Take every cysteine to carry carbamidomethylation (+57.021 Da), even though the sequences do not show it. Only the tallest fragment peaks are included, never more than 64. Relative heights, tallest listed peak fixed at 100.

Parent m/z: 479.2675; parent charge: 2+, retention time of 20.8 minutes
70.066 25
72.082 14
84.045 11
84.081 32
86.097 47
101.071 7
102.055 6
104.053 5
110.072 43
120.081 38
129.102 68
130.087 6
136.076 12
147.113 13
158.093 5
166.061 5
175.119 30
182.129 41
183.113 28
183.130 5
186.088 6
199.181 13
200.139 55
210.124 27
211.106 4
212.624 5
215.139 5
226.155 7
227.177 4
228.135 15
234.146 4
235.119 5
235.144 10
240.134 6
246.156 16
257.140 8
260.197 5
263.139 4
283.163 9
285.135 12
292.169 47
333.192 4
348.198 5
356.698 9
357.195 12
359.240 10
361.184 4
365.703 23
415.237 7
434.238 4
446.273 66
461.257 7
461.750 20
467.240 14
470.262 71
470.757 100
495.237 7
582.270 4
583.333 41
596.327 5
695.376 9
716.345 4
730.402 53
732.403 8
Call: QVFHSLAR [very high]
Modified residues: none; Formula: C43H68N14O11; Theoretical neutral mass: 956.5192 Da; Precursor mass error: +1.3 ppm; Intensity explained: 67%; Cleavages seen: 7 of 7; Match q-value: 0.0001; Protein match: Cullin-associated NEDD8-dissociated protein 2 (Cand2, Q6ZQ73); Taxon: Mus musculus; Neutral mass: 956.520 Da; Stretches of unproven order: none
Interpreted peaks:
  72.082 Imm-V
  84.045 Imm-Q-NH3
  86.097 Imm-L/I
  101.071 a1
  110.072 Imm-H
  120.081 Imm-F
  158.093 y1-NH3
  175.119 y1
  200.139 a2
  210.124 b2-H2O
  211.106 b2-NH3
  228.135 b2
  246.156 y2
  257.140 internal FH-CO
  283.163 y5-H2O^2+
  285.135 internal FH
  292.169 y5^2+
  356.698 b6^2+
  357.195 b3-H2O
  359.240 y3
  365.703 y6^2+
  415.237 y7^2+
  446.273 y4
  470.262 prec-H2O^2+
  470.757 prec-NH3^2+
  495.237 b4-NH3
  582.270 b5-NH3
  583.333 y5
  730.402 y6

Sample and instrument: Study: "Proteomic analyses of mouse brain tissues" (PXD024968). The origin of the sample is Mus musculus. Digestion enzyme: trypsin. The spectra come from Q Exactive HF, and fragmentation was by HCD.